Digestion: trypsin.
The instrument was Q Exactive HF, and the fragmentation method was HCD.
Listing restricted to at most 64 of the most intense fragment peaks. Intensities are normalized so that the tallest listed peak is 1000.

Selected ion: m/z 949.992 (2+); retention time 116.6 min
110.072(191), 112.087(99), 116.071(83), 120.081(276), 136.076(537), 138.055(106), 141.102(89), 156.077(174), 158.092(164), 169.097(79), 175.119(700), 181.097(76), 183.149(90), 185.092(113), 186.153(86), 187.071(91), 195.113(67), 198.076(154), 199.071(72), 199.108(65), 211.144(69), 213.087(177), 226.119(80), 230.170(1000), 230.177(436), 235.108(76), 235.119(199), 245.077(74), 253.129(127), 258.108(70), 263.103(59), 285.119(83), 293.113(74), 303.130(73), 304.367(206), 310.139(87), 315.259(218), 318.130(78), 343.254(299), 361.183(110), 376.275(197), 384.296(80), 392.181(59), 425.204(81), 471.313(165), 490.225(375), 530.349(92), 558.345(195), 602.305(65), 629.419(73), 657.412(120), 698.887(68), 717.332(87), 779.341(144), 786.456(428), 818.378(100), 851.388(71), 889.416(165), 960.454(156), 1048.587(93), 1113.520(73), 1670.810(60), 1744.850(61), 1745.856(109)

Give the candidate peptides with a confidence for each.
(tmt)-LQSVEYVVFDEADR
Estimated confidence: 0.99

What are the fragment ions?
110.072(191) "?", 112.087(99) "R-NH3 immonium", 116.071(83) "?", 120.081(276) "F immonium", 136.076(537) "Y immonium", 138.055(106) "?", 141.102(89) "?", 156.077(174) "?", 158.092(164) "y1-NH3", 169.097(79) "?", 175.119(700) "y1", 181.097(76) "?", 183.149(90) "?", 185.092(113) "?", 186.153(86) "?", 187.071(91) "?", 195.113(67) "?", 198.076(154) "?", 199.071(72) "?", 199.108(65) "?", 211.144(69) "?", 213.087(177) "?", 226.119(80) "?", 230.170(1000) "whole tag", 230.177(436) "?", 235.108(76) "?", 235.119(199) "?", 245.077(74) "?", 253.129(127) "?", 258.108(70) "?", 263.103(59) "?", 285.119(83) "?", 293.113(74) "?", 303.130(73) "?", 304.367(206) "?", 310.139(87) "?", 315.259(218) "a1", 318.130(78) "?", 343.254(299) "b1", 361.183(110) "y3", 376.275(197) "?", 384.296(80) "?", 392.181(59) "internal-VEY", 425.204(81) "?", 471.313(165) "b2", 490.225(375) "y4", 530.349(92) "a3", 558.345(195) "b3", 602.305(65) "?", 629.419(73) "a4", 657.412(120) "b4", 698.887(68) "?", 717.332(87) "?", 779.341(144) "?", 786.456(428) "b5", 818.378(100) "?", 851.388(71) "y7", 889.416(165) "?", 960.454(156) "?", 1048.587(93) "b7", 1113.520(73) "y9", 1670.810(60) "?", 1744.850(61) "?", 1745.856(109) "?"

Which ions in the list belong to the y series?
y1, y3, y4, y7 and y9.

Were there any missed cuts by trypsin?
Missed cleavages: none.